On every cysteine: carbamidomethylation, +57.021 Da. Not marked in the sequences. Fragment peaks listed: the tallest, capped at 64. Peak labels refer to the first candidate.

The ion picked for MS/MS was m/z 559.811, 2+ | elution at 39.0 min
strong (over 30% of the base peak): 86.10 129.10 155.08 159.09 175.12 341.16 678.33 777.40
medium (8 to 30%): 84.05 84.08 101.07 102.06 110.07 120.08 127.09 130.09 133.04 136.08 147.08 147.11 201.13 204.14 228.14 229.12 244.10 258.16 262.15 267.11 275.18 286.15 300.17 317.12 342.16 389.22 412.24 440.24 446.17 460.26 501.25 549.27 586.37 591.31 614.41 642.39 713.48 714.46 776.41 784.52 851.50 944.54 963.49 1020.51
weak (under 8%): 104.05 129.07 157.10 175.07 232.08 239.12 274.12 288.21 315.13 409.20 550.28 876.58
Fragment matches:
175.12  y1
288.21  y2
614.41  y5
713.48  y6
784.52  y7
944.54  y8
175.07  b2
147.08  a2
86.10  imm(L/I)
133.04  imm(C(cam))
Suggested sequence: SSCAVNLVLR [90%]
Modified residues: only the fixed ones
Calculated mass: 1117.5914 Da
Share of listed intensity explained: 24%
Backbone bonds with an ion: 6 of 9
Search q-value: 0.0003
Neutral mass: 1117.607 Da

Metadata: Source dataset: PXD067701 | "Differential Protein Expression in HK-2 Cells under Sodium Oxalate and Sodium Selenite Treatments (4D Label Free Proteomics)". The sample was prepared from Homo sapiens. The sample: strain: HK-2; material: cells. The protease used was trypsin. The peptide ions were fragmented by HCD; the mass spectrometer was Q Exactive.